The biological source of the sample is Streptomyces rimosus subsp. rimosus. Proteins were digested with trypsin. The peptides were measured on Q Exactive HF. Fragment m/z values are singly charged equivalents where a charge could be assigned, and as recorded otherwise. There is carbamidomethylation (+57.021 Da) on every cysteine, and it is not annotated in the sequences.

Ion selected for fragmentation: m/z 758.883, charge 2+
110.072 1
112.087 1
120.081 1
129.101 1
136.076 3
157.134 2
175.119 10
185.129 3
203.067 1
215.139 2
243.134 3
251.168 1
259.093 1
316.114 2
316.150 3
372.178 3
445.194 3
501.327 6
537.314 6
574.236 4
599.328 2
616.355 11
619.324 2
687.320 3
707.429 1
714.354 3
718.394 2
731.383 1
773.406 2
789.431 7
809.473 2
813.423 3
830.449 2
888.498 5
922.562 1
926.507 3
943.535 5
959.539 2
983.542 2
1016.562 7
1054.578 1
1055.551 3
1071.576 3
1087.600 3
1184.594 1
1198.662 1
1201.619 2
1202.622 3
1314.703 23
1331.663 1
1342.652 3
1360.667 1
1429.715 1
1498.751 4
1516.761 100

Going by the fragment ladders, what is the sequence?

The uncharged mass of the precursor at m/z 758.883 (2+) is 1515.751 Da.

For the y series, read from the C-terminus and start from water plus a proton (19.018):
y1 175.119: +156.101 = R
y? 501.327: +326.208 = an unresolved gap
y? 616.355: +115.028 = D
y? 731.383: +115.028 = D
y? 830.449: +99.066 = V
y? 943.535: +113.086 = L/I
y? 1201.619: +258.084 = possibly E + E
y? 1314.703: +113.084 = L/I
What remains between the final y ion and the whole peptide (MH+)? 202.06 = a mass that would fit D + S

b series | from N-terminus | start H+ (1.007):
b2 203.067: +202.060 = a mass that would fit A + M, or D + S
b3 316.150: +113.083 = L/I
b4 445.194: +129.044 = E
b5 574.236: +129.042 = E
b6 687.320: +113.084 = L/I
b? 1342.652: +655.332 = an unresolved gap
What remains between the final b ion and the whole peptide (MH+, less water)? 156.10 = R

Result: [202.060]LEELVDD[326.208]R, incomplete where a mass is shown. L is written for L/I.

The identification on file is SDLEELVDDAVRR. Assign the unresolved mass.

202.060 Da is SD, whose residues add up to 202.059.
326.208 Da is AVR, whose residues add up to 326.207.
Total: 1515.753 Da calculated, 1515.751 Da from the precursor.

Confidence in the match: 99%
Peak assignments:
1516.761: p
1314.703: y11
616.355: y5
175.119: y1
501.327: y4
943.535: y8
574.236: b5
813.423: y7-NH3
714.354: y6-NH3
445.194: b4
316.150: b3
372.178: internal LEE
687.320: b6
1342.652: b12
1055.551: y9-NH3
926.507: y8-NH3
599.328: y5-NH3
1201.619: y10
830.449: y7
731.383: y6
203.067: b2
1184.594: y10-NH3
112.087: imm. R-NH3